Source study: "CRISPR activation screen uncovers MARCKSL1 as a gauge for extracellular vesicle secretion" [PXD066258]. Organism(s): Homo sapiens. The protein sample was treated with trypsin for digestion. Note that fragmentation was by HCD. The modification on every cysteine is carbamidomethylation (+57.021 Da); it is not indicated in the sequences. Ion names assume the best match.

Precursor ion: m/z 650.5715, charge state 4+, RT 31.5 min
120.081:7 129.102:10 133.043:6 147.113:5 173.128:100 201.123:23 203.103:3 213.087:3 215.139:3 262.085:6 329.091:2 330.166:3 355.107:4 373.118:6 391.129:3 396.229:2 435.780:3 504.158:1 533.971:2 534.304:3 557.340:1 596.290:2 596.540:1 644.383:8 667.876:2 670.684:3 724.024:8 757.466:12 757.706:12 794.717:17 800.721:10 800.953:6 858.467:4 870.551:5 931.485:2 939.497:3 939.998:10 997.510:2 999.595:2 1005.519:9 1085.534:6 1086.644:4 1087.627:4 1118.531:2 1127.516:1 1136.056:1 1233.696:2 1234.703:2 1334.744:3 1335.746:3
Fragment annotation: imm. F = 120.081, y1-H2O = 129.102, imm. C(cam) = 133.043, y1 = 147.113, a2 = 173.128, b2 = 201.123, internal TC = 262.085, b3 = 330.166, internal ETC-H2O = 373.118, internal ETC = 391.129, y7^2+ = 435.780, y13^3+ = 533.971, y13^3+ iso1 = 534.304, y5 = 644.383, y11^2+ = 667.876, y6 = 757.466, y7 = 870.551, y15^2+ = 939.497, y8 = 999.595, y10 = 1233.696, y10 iso1 = 1234.703, y11 = 1334.744, y11 iso1 = 1335.746
Candidate peptides:
- SLETCMYDHKTFSEILNRVQK 0.99
Modifications: only the fixed ones
Formula: C112H179N31O36S2
Monoisotopic mass: 2598.2570 Da
Error: -0.1 ppm
Matched intensity: 64%
Backbone bonds with an ion: 11 of 20
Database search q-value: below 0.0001
Protein: Cytoplasmic dynein 1 heavy chain 1 (DYNC1H1, Q14204)
Protein positions: 863-883
Taxon: Homo sapiens
Measured neutral mass: 2598.257 Da
Order not fixed by the main ion series: S1-L2, T4-M6, Y7-D8, H9-K10, F12-S13, N17-Q20